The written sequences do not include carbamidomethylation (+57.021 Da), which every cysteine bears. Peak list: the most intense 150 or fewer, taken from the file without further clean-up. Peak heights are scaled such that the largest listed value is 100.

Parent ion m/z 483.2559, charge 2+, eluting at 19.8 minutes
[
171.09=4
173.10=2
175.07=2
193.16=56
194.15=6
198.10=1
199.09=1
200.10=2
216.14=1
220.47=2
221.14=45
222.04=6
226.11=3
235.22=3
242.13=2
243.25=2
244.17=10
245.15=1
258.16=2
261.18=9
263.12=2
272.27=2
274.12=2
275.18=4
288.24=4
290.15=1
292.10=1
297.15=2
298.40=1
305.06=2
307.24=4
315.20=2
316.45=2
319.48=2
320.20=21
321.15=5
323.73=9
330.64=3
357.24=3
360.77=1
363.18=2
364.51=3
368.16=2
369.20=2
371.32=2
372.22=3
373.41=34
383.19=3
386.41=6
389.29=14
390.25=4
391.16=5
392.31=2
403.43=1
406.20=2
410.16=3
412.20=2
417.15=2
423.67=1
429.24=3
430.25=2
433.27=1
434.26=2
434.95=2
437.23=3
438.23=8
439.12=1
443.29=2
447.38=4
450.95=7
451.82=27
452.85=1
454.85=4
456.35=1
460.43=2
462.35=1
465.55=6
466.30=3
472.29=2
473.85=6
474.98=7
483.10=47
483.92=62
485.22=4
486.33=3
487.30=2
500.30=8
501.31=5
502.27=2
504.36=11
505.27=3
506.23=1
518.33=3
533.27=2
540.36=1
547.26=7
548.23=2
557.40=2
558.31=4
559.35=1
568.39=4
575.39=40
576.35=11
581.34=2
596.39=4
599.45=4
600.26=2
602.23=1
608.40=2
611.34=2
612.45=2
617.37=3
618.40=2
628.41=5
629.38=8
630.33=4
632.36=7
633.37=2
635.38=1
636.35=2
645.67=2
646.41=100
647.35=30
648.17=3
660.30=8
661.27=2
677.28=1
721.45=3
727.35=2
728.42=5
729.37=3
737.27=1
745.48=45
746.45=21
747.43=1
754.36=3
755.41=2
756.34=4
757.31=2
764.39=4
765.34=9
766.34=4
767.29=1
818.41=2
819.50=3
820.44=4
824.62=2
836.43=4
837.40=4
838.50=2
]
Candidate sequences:
  GYVAADKNK 99%
Modifications: none | Elemental formula: C42H68N12O14 | Monoisotopic mass: 964.4978 Da | Explained intensity: 52% | Backbone bonds with an ion: 7 of 8 | Order taken from the database: G1-Y2
Ion assignments: a2 (193.16), b2 (221.14), y2-NH3 (244.17), y2 (261.18), b3 (320.20), y6 2+ (323.73), y3-H2O (371.32), y3-NH3 (372.22), y7 2+ (373.41), y3 (389.29), y3 13C (390.25), b4 (391.16), b4 13C (392.31), y4 (504.36), y4 13C (505.27), y5-H2O (557.40), y5-NH3 (558.31), y5 (575.39), y5 13C (576.35), y6-H2O (628.41), y6-NH3 (629.38), y6-NH3 13C (630.33), y6 (646.41), y6 13C (647.35), y7-NH3 (728.42), y7-NH3 13C (729.37), y7 (745.48), y7 13C (746.45), b8 (819.50)

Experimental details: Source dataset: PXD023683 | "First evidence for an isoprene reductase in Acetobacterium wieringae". Cleavage enzyme: trypsin. Mass spectrometer Orbitrap Fusion Lumos, fragmentation HCD. Expect fragment mass errors of up to 0.5 m/z.